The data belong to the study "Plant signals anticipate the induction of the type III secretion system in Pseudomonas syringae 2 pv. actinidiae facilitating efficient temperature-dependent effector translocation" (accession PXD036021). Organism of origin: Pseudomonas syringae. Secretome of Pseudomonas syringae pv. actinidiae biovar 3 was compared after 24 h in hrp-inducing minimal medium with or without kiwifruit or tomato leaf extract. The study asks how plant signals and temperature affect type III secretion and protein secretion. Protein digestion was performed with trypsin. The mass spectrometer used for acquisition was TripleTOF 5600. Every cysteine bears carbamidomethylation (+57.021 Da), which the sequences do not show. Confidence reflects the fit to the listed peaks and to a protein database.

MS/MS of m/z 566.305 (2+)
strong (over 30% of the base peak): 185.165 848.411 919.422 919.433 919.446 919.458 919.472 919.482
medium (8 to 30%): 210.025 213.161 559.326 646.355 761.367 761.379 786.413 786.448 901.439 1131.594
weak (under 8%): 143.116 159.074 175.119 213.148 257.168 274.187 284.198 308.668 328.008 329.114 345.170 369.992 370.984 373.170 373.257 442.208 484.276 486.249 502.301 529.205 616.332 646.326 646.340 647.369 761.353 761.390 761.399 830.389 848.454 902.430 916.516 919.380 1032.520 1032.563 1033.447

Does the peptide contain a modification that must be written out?
No, none.

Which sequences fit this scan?
VIASDSGEVVR
Assignment confidence: firm

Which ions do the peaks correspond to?
175.119 → y_1
185.165 → a_2
213.161 → b_2
274.187 → y_2
284.198 → b_3
373.170 → internal SGEV
373.257 → y_3
486.249 → b_5
502.301 → y_4
559.326 → y_5
646.355 → y_6
761.379 → y_7
830.389 → y_8-H2O
848.411 → y_8
901.439 → y_9-H2O
902.430 → y_9-NH3
919.446 → y_9
1032.520 → y_10
1131.594 → parent

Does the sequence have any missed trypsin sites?
None present.